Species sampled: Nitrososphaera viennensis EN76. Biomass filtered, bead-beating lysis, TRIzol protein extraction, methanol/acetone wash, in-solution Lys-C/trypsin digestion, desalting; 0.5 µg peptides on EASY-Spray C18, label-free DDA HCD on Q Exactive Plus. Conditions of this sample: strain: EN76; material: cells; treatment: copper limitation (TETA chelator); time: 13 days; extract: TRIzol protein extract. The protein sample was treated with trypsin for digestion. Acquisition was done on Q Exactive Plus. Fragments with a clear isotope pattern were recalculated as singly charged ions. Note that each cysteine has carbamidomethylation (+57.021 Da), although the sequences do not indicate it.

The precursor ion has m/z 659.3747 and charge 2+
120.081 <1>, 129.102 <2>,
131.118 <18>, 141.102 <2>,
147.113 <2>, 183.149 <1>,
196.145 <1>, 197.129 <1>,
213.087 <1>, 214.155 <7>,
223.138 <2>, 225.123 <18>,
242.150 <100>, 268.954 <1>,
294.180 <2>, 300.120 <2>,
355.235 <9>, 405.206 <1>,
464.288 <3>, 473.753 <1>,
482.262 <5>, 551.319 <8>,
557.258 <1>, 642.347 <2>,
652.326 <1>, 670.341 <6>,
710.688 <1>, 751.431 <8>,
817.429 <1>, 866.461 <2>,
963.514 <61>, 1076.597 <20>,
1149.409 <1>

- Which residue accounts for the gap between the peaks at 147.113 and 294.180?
  Observed 147.067, residue mass 147.068, matched to phenylalanine (F).

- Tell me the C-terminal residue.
  That is lysine (K).

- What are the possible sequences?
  {"IQLPDSISGIFK": "confident"}

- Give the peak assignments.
  y1 at 147.11; y2 at 294.18; y4 at 464.29; y5 at 551.32; y7 at 751.43; y8 at 866.46; y9 at 963.51; y9^2+ at 482.26; y10 at 1076.60; b2 at 242.15; b3 at 355.24; y1-H2O at 129.10; b2-NH3 at 225.12; a2 at 214.16; internal-PD at 213.09; internal-PDS at 300.12; internal-PDSISG at 557.26; F immonium at 120.08

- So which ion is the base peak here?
  You are looking at b2 at m/z 242.150, which corresponds to the first 2 residues (IQ), charge 1+.